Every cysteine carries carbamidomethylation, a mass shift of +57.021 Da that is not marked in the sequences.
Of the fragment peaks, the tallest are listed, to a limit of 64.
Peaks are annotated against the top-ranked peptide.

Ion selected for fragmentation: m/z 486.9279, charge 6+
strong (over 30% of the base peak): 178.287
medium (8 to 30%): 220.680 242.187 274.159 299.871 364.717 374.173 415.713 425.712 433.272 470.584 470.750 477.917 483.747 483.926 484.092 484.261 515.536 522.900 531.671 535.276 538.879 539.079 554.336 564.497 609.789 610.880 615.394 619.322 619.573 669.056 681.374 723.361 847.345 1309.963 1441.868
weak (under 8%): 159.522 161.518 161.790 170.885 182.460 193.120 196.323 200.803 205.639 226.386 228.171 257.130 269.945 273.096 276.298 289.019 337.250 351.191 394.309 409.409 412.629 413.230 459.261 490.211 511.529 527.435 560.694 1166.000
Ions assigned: prec-NH3⁶⁺ = 484.092; prec-NH3⁶⁺ 13C = 484.261; y(7)²⁺ = 433.272; y(10)²⁺ = 610.880; y(9)²⁺ = 554.336; y(5) = 615.394; prec-H2O⁶⁺ = 483.926; b(2) = 228.171
Best hit: VKTNYDHPSAMDHSLLLEHLQALKR
Confidence: about even

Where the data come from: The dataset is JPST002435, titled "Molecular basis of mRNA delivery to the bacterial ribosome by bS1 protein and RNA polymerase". Origin (species): Escherichia coli. Digestion: trypsin. Spectra were acquired by HCD fragmentation; the instrument was Orbitrap Fusion Lumos.